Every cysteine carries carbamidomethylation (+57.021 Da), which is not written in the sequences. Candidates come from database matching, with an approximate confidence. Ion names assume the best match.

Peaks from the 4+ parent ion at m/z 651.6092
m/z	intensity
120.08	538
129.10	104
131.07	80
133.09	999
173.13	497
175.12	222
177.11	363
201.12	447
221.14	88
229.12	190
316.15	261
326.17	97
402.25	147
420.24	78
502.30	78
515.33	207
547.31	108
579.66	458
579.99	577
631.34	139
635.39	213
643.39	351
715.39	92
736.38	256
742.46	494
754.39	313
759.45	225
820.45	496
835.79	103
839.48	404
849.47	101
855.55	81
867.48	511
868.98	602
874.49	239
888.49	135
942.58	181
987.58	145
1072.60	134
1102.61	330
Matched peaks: 175.12 is y1 +R, 502.30 is y4 +LVD, 631.34 is y5 +E, 759.45 is y6 +K, 888.49 is y7 +E, 1072.60 is y9 +AL, 715.39 is y12^2+ +DLQ[Deamidated], 820.45 is y14^2+ +PL, 547.31 is y14^3+, 868.98 is y15^2+ +P, 579.66 is y15^3+, 229.12 is b2 +VE, 754.39 is b8, 867.48 is b9 +L, 736.38 is b8-H2O, 849.47 is b9-H2O, 201.12 is a2, 839.48 is a9, 326.17 is internal-PLD, 579.99 is y15^3+ isotope
Candidate: VEGRPGASLPPLDLQ[Deamidated]ALEKELVDR
Certainty: highly likely, 85%
Molecular formula: C114H191N31O38 | Monoisotopic mass: 2602.3966 Da | Error: +4.2 ppm | Matched intensity: 50% | Bond coverage: 11 of 23 | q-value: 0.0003 | From protein: Pyruvate carboxylase, mitochondrial (PC, P11498) | Observed mass: 2602.408 Da | Order not fixed by the main ion series: V1-E2, G3-S8, P11-L12, D13-Q15, A16-L17, L21-D23

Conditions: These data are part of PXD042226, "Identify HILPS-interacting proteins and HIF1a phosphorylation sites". Species: Homo sapiens. Conditions of this sample: material: RNA pull-down eluate; treatment: bait: biotinylated sense HILPS RNA. Proteins were proteolysed with trypsin. Peptides were fragmented with HCD and the spectra were recorded on Q Exactive.